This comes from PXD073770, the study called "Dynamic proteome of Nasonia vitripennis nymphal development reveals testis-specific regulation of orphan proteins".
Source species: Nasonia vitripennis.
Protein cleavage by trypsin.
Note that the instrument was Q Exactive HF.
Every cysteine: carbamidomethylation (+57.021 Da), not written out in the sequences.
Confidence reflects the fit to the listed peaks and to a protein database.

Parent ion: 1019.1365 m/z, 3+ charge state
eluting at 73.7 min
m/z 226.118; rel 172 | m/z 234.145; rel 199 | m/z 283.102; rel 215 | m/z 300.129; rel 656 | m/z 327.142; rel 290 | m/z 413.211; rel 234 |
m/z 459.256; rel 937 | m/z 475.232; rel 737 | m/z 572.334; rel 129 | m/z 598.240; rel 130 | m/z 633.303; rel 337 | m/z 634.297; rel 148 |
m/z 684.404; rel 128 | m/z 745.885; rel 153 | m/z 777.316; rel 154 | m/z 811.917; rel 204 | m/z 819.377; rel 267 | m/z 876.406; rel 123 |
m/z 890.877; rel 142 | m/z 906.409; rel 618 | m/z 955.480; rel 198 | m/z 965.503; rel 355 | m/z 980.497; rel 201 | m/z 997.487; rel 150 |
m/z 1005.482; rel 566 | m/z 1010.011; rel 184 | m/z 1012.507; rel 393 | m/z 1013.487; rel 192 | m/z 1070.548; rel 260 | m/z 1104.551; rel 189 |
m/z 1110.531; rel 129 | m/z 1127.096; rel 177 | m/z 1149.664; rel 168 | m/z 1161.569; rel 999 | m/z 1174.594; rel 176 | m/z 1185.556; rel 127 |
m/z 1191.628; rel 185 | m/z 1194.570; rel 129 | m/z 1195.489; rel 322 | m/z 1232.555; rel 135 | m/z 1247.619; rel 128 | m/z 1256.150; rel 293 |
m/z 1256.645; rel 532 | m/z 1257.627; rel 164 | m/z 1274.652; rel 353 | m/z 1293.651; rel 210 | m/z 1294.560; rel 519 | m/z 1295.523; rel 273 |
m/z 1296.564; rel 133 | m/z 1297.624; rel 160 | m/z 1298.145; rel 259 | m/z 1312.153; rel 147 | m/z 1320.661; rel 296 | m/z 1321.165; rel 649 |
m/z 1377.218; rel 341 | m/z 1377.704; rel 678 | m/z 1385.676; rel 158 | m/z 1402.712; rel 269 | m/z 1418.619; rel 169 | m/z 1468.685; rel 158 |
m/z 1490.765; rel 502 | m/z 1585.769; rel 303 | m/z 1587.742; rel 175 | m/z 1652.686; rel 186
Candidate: GEGACHGDSGGPLVSDGVQIGVVSWGTPCAK as its M+1 isotope (90%)
Modified residues: only the fixed ones; Elemental formula: C128H200N38O45S2; Explained intensity: 36%; Measured neutral mass: 3054.388 Da (M+1 peak)
Peak identities: y4 (475.23), b13++ (598.24), y6 (633.30), b17++ (777.32), y7 (819.38), b19++ (890.88), y8 (906.41), y9 (1005.48), y10 (1104.55), y11 (1161.57), b13 (1195.49), y12-H2O (1256.65), y12-NH3 (1257.63), y12 (1274.65), b14 (1294.56), y13-NH3 (1385.68), y13 (1402.71), b18 (1652.69)